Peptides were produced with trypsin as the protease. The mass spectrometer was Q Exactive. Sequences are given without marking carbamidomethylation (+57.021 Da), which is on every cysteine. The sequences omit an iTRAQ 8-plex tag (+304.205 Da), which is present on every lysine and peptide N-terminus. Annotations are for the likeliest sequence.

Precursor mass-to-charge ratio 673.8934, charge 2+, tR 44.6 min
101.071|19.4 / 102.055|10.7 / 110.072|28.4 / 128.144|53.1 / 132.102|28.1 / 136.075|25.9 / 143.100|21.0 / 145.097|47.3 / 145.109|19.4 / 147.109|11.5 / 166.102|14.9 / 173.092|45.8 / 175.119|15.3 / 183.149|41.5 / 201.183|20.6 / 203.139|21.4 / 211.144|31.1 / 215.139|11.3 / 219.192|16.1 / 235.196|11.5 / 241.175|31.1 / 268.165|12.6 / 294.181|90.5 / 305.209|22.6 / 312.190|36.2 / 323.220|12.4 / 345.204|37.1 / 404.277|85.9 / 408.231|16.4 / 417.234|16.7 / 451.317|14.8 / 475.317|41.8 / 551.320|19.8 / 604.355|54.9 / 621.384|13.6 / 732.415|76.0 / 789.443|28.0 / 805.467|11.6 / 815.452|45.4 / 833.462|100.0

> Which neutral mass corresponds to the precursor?
It comes to 1345.772 Da, via (m/z − 1.00728) × 2.

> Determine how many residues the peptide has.
Its length is 10 residues.

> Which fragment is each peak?
132.102: y1 | 203.139: y2 | 404.277: b1 | 475.317: b2 | 604.355: b3 | 732.415: b4 | 833.462: b5 | 815.452: b5-H2O | 805.467: a5 | 294.181: internal-TPL-H2O | 312.190: internal-TPL | 101.071: immonium Q | 102.055: immonium E | 305.209: intact tag

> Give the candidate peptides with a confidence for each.
VAEQTPLTAL (firm)

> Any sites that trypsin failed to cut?
Count: 0.

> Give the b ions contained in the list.
b1, b2, b3, b4 and b5.